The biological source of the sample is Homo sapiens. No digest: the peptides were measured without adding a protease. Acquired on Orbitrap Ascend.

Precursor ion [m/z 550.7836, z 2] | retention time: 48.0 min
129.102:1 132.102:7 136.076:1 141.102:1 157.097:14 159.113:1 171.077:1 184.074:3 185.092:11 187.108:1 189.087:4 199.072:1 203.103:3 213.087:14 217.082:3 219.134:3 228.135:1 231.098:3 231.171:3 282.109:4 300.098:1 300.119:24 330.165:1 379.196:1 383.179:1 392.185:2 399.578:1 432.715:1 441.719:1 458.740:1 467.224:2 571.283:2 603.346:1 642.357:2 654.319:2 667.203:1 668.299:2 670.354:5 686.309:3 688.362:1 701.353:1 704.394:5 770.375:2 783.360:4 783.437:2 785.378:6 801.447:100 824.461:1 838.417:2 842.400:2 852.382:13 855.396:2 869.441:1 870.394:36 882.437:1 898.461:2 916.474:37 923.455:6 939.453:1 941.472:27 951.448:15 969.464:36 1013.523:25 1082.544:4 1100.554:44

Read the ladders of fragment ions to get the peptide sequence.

Precursor m/z = 550.7836, charge = 2+, neutral mass = 1099.553 Da.

y-ion ladder, read starting at the C-terminus, from H2O plus a proton (19.018):
y1 132.102: +113.084 = L/I
y2 231.171: +99.069 = V
y(n) 603.346: +372.175 = possibly W + W
y(n) 704.394: +101.048 = T
y(n) 801.447: +97.053 = P
y(n) 916.474: +115.027 = D
y(n) 1013.523: +97.049 = P
Step from the last y ion to MH+: 87.04 = S

Beginning at a proton (1.007), read the b ions from the N-terminus:
b2 185.092: +184.085 = a gap that may be P + S (this step gives no order)
b3 300.119: +115.027 = D
b(n) 654.319: +354.200 = an unassigned stretch
b(n) 783.360: +129.041 = E
b(n) 870.394: +87.034 = S
b(n) 969.464: +99.070 = V
Difference between MH+ less water and the last b ion: 113.09 = L/I

b 654.319 plus y 603.346 differs from the neutral mass plus two protons by 156.10 = R

The matching peptide is SPDPTRESVL; 1099.551 Da is its calculated mass. Telling L from I takes more than these masses.

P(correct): 0.99
Peak labels: 132.102 is y1 | 157.097 is a2 | 159.113 is SV-CO internal | 185.092 is b2 | 187.108 is SV internal | 189.087 is ES-CO internal | 199.072 is ES-H2O internal | 213.087 is PD internal | 217.082 is ES internal | 231.171 is y2 | 282.109 is b3-H2O | 300.119 is b3 | 383.179 is b7-H2O^2+ | 392.185 is b7^2+ | 458.740 is y8^2+ | 571.283 is PTRES internal | 603.346 is y5 | 654.319 is b6 | 670.354 is PTRESV internal | 704.394 is y6 | 783.360 is b7 | 783.437 is y7-H2O | 801.447 is y7 | 842.400 is a8 | 852.382 is b8-H2O | 870.394 is b8 | 898.461 is y8-H2O | 916.474 is y8 | 941.472 is a9 | 951.448 is b9-H2O | 969.464 is b9 | 1013.523 is y9 | 1100.554 is precursor